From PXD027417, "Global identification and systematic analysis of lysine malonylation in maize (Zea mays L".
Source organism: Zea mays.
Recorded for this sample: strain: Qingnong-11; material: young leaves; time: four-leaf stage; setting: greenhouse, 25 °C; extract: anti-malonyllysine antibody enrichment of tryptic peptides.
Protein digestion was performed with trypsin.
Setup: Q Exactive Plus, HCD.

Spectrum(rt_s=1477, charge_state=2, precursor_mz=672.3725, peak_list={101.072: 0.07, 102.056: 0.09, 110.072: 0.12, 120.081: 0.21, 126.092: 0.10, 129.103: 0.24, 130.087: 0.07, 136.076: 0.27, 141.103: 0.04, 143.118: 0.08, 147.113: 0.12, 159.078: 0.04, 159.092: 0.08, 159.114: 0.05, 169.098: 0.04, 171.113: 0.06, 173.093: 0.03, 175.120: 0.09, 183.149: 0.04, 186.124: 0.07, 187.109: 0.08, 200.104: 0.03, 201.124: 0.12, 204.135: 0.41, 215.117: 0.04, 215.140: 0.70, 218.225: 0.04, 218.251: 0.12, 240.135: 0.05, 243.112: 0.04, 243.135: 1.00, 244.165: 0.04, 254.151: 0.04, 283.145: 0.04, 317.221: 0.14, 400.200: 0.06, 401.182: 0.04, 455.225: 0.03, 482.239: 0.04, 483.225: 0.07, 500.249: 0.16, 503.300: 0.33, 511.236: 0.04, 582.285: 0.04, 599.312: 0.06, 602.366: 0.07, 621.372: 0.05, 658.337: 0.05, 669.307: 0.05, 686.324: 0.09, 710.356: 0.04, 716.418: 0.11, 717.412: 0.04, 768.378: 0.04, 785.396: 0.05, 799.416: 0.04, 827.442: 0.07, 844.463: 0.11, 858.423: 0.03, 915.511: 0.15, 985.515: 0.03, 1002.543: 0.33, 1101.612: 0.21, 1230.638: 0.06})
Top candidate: IEVSAQNVWIGK, firm
Modifications: none
Chemical formula: C61H98N16O18
Calculated monoisotopic mass: 1342.7245 Da
Bond coverage: 10 of 11
Explained peaks: 101.072: imm Q, 102.056: imm E, 129.103: y1-H2O+, 130.087: y1-NH3+, 143.118: IG-CO internal, 147.113: y1+, 159.078: SA internal, 159.092: imm W, 171.113: IG internal, 186.124: y2-H2O+, 187.109: y2-NH3+, 200.104: AQ internal, 204.135: y2+, 215.117: QN-CO internal, 215.140: a2+, 243.112: QN internal, 243.135: b2+, 317.221: y3+, 400.200: NVW internal, 401.182: SAQN internal, 503.300: y4+, 602.366: y5+, 716.418: y6+, 717.412: y6+ M+1, 827.442: y7-NH3+, 844.463: y7+, 915.511: y8+, 985.515: y9-NH3+, 1002.543: y9+, 1101.612: y10+